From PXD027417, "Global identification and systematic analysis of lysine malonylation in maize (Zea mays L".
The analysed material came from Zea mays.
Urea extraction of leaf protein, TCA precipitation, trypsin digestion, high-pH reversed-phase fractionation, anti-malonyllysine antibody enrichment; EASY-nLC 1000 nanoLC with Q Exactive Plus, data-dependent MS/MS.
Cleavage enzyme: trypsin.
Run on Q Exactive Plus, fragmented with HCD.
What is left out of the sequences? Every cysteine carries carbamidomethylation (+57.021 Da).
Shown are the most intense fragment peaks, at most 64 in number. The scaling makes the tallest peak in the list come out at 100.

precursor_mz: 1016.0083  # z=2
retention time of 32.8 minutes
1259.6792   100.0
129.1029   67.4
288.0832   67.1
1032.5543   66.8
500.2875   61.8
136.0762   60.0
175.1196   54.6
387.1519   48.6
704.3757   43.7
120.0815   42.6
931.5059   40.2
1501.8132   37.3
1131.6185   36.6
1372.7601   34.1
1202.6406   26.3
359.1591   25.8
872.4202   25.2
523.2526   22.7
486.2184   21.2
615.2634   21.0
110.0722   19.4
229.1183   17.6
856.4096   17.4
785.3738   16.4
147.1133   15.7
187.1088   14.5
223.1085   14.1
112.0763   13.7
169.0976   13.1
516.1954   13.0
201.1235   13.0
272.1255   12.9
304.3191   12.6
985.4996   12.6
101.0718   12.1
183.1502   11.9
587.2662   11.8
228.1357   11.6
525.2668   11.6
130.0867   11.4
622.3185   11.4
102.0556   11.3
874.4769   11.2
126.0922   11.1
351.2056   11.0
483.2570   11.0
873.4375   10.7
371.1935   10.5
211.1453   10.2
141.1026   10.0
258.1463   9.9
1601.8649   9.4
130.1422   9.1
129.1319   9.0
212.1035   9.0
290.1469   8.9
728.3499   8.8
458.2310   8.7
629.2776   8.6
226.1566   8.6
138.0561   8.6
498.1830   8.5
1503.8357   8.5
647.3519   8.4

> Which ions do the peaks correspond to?
y1+ +R	175.1196
y2+ +D	290.1469
y4+ +PL	500.2875
y5+ +F	647.3519
y6+ +G	704.3757
b3+ +DGD	288.0832
b4+ +V	387.1519
b5+ +V	486.2184
b6+ +E	615.2634
b7+ +L	728.3499
b8+ +G	785.3738
b9+ +A	856.4096
y4-NH3+	483.2570
a4+	359.1591
a5+	458.2310
a6+	587.2662
int GAV	228.1357
int VTG	258.1463
int GDV	272.1255
int GDVV	371.1935
immonium E	102.0556
immonium F	120.0815

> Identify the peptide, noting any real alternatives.
DGDVVELGAVTGK[+86.0004]GFPLDR
Probability correct: 99%

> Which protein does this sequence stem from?
Fruit protein PKIWI502 (B6TA31), residues 144 to 162 (other genes whose proteins hold it: 4).

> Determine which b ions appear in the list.
b3, b4, b5, b6, b7, b8 and b9.

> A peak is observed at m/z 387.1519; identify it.
m/z 387.1519 is identified as b4+, representing the first 4 residues (DGDV), charge 1+.

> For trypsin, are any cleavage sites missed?
No site was missed.